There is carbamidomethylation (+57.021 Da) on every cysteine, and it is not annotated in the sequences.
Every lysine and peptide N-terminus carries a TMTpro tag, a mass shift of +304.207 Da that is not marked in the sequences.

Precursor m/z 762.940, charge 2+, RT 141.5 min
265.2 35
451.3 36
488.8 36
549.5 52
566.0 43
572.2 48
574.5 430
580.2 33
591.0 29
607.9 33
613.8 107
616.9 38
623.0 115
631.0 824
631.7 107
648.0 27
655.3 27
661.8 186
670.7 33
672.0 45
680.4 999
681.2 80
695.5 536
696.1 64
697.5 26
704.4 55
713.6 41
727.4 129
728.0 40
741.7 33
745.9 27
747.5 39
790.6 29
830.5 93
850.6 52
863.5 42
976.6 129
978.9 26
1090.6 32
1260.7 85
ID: NYLPAINGIVF (confidence 0.99)
Calculated mass: 1523.8673 Da
Explained intensity: 21%
Bonds covered: 5 of 10
Cleavage: one end was not made by the enzyme
Order taken from the database: N1-L3, P4-A5, G8-I9, V10-F11
Identified fragments: 265.2 y2, 549.5 y5, 695.5 b3, 830.5 y8, 863.5 b5, 976.6 b6, 1090.6 b7, 1260.7 b9

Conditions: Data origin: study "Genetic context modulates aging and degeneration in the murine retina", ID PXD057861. The sample derives from Mus musculus. Sample conditions: material: retina; mixed conditions: nine mouse strains at 4, 12 and 18 months, both sexes, plus pooled carrier channel. Peptides were generated by digestion with trypsin. The fragmentation method was CID, and the measurements were made on Orbitrap Eclipse. Expect fragment mass errors of up to 0.5 m/z.